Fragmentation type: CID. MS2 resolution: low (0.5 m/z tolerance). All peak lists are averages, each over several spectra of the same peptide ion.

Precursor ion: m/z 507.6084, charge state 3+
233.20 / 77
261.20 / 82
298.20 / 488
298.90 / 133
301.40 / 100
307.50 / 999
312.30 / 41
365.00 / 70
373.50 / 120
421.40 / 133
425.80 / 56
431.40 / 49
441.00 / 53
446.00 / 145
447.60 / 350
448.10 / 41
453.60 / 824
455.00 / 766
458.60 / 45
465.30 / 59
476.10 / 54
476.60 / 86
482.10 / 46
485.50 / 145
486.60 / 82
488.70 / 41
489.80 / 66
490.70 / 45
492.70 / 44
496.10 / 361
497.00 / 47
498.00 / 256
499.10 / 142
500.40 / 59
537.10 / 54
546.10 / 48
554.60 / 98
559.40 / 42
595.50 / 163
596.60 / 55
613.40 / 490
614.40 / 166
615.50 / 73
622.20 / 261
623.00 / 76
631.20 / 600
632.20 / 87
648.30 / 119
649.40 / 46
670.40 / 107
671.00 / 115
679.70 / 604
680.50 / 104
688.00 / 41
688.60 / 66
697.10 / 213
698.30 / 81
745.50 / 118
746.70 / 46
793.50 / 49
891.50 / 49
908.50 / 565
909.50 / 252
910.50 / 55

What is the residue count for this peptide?
Residues: 14.

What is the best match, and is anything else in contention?
YPGIKSFDPSKPGK
Match confidence: almost certain, 99%

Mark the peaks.
a2+ 233.20; b2+ 261.20; y3+ 301.40; y6++ 307.50; b4+ 431.40; b8-H2O++ 446.00; y13+++ 453.60; b8++ 455.00; b5+ 559.40; y6+ 613.40; y6+ isotope 614.40; y12++ 631.20; y13-H2O++ 670.40; y13++ 679.70; b13++ 688.00; b7+ 793.50; b8+ 908.50; b8+ isotope 909.50